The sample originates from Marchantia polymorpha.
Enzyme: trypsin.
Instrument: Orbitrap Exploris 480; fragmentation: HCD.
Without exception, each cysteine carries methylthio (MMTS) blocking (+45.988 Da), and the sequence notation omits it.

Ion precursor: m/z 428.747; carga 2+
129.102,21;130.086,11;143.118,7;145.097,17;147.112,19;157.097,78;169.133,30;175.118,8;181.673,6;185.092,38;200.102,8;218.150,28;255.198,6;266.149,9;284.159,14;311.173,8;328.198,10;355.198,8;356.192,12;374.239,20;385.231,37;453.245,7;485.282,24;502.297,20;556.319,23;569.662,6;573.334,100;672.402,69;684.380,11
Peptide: SPVAQGVAK
Probability: 99%
Modified residues: none
Bonds covered: 7 of 8
Source protein: Small ribosomal subunit protein uS3m (RPS3, P26865)
Neutral mass: 855.479 Da
Fragment matches: 147.112 y1 | 218.150 y2 | 374.239 y4 | 502.297 y5 | 573.334 y6 | 672.402 y7 | 385.231 y8^2+ | 185.092 b2 | 284.159 b3 | 355.198 b4 | 129.102 y1-H2O | 130.086 y1-NH3 | 266.149 b3-H2O | 157.097 a2 | 200.102 AQ internal | 356.192 VAQG internal | 453.245 PVAQG internal